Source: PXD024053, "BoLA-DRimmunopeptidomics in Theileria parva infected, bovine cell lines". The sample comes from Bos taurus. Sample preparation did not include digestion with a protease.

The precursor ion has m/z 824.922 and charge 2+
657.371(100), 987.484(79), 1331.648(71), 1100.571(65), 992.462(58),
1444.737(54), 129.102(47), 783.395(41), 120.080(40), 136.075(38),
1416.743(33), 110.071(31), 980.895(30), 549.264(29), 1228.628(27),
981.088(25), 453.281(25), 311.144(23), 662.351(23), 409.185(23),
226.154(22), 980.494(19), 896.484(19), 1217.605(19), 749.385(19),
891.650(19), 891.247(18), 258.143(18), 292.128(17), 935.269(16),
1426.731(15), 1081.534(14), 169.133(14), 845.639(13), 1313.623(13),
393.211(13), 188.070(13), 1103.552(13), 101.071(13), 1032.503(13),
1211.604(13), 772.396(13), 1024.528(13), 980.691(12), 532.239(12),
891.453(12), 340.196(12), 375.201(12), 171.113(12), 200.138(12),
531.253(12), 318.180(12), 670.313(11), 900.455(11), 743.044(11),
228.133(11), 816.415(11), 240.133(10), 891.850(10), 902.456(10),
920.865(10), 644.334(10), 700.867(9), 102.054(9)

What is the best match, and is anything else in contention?
LGSYQLSQDPKNIW - confident, 99%

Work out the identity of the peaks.
* 101.071 = immonium Q
* 136.075 = immonium Y
* 171.113 = b2
* 200.138 = internal NI-28
* 226.154 = internal PK
* 228.133 = internal NI
* 240.133 = b3-18
* 258.143 = b3
* 292.128 = internal YQ
* 318.180 = y2
* 340.196 = internal PKN
* 453.281 = internal PKNI
* 531.253 = b5-18
* 532.239 = b5-17
* 549.264 = b5
* 644.334 = b6-18
* 657.371 = y5
* 662.351 = b6
* 749.385 = b7
* 772.396 = y6
* 900.455 = y7
* 987.484 = y8
* 992.462 = b9
* 1100.571 = y9
* 1211.604 = y10-17
* 1217.605 = b11
* 1228.628 = y10
* 1331.648 = b12
* 1416.743 = a13
* 1426.731 = b13-18
* 1444.737 = b13